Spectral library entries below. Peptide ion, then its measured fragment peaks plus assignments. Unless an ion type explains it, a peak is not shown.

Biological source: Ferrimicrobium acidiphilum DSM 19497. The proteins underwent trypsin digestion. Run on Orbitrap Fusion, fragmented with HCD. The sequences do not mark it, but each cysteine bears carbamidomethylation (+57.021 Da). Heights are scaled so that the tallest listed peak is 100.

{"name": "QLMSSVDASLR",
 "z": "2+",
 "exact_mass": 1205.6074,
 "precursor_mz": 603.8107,
 "mz_array": [157.061, 175.071, 175.119, 191.085, 201.070, 214.155, 219.080, 224.139, 225.123, 242.150, 271.176, 288.203, 355.180, 356.164, 373.190, 375.236, 389.167, 408.715, 442.210, 443.197, 446.272, 460.223, 474.234, 483.240, 529.239, 561.299, 594.807, 660.368, 729.384, 743.340, 747.400, 816.421, 834.431, 901.406, 947.460, 948.449, 965.471, 1078.552],
 "intensity_array": [1, 1, 5, 3, 2, 30, 3, 17, 3, 16, 1, 2, 4, 16, 8, 6, 1, 1, 2, 4, 24, 1, 1, 2, 1, 32, 83, 23, 1, 4, 42, 4, 83, 1, 3, 2, 100, 7],
 "assignment": ["SS-18 internal", "SS internal", "y1", "MS-28 internal", "MS-18 internal", "a2", "MS internal", "b2-18", "b2-17", "b2", "y2-17", "y2", "b3-18", "b3-17", "b3", "y3", "SSVD internal", "y8-18(2+)", "b4-18", "b4-17", "y4", "b4", "y9-18(2+)", "y9(2+)", "b5-18", "y5", "precursor-18(2+)", "y6", "y7-18", "b7-18", "y7", "y8-18", "y8", "b9-18", "y9-18", "y9-17", "y9", "y10"]}
Posterior probability: 99%